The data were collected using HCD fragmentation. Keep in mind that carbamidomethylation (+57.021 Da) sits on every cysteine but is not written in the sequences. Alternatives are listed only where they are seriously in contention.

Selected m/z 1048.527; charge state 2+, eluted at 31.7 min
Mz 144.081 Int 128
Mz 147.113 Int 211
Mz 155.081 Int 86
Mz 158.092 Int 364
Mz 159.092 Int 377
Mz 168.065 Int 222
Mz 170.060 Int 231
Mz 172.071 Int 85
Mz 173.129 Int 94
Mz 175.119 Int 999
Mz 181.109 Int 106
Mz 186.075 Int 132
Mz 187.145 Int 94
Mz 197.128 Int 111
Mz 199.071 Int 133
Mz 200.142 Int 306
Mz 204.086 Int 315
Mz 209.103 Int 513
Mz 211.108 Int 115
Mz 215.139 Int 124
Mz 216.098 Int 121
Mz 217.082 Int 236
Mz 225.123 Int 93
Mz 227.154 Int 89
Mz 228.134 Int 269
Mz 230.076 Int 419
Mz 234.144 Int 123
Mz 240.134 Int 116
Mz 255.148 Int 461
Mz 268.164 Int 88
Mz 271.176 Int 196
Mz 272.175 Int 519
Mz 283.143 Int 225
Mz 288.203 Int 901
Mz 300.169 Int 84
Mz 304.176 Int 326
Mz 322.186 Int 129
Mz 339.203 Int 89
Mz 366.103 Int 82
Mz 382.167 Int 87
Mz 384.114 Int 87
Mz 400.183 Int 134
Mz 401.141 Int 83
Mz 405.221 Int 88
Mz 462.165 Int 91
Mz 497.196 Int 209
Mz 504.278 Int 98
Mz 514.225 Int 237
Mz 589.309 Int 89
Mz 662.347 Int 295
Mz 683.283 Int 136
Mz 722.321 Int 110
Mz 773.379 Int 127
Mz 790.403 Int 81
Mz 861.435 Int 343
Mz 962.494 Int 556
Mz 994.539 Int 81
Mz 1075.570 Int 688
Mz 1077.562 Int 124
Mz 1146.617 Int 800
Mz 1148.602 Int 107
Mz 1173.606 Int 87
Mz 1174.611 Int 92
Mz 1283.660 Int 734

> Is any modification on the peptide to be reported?
No.

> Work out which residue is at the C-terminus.
R = arginine.

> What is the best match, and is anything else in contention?
WLGNDNIHALTAQGTSELR
Confidence in the match: 0.99

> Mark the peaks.
y_1-NH3 158.092
imm W 159.092
int. GN 172.071
y_1 175.119
int. HA-CO 181.109
int. LT-CO 187.145
int. LT-H2O 197.128
int. SE-H2O 199.071
int. HA 209.103
int. LT 215.139
int. SE 217.082
int. NI 228.134
int. ND 230.076
y_2-NH3 271.176
a_2 272.175
y_2 288.203
b_2 300.169
int. IHA 322.186
int. LGND 400.183
int. GNDN 401.141
y_4 504.278
y_6 662.347
b_6-NH3 683.283
y_7-NH3 773.379
y_7 790.403
y_8 861.435
y_9 962.494
y_10 1075.570
y_11 1146.617
y_12 1283.660

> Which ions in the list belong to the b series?
b2.

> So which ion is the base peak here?
m/z 175.119 corresponds to y_1, i.e. the last residue (R), charge 1+.